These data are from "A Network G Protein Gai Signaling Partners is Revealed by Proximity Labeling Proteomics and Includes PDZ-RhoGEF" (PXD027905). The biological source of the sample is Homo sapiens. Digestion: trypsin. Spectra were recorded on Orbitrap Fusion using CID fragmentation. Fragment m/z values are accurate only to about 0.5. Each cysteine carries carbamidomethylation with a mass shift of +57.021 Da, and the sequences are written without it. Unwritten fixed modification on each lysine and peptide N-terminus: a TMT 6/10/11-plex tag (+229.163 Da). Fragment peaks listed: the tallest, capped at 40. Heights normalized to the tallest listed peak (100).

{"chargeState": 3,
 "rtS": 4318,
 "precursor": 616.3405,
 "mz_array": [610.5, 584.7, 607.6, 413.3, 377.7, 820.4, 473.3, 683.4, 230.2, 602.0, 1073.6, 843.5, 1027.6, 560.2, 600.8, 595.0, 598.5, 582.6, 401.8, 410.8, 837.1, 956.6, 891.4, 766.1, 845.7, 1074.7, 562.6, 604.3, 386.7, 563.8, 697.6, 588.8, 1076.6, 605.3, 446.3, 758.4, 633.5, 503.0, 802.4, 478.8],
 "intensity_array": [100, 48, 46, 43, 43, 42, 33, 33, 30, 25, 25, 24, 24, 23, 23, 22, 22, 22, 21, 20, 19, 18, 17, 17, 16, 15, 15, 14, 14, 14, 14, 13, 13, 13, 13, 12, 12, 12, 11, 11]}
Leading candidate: AELQTALAHTQHAAR (firm)
PTMs: only the fixed ones | Chemical formula: C76[13C]4H132N25[15N]O24 | Monoisotopic mass: 1846.0012 Da | Measured neutral mass: 1846.000 Da | Order not fixed by the main ion series: A1-E2, L3-Q4, T5-A6
Annotated peaks: y7-H2O++ at 401.8, y7++ at 410.8, y8++ at 446.3, y13+++ at 473.3, b7++ at 478.8, y9++ at 503.0, y11++ at 588.8, prec-H2O+++ at 610.5, b10++ at 633.5, y6 at 683.4, b11++ at 697.6, b12++ at 766.1, y7 at 820.4, b14++ at 837.1, b6 at 843.5, y8 at 891.4, b7 at 956.6, b8 at 1027.6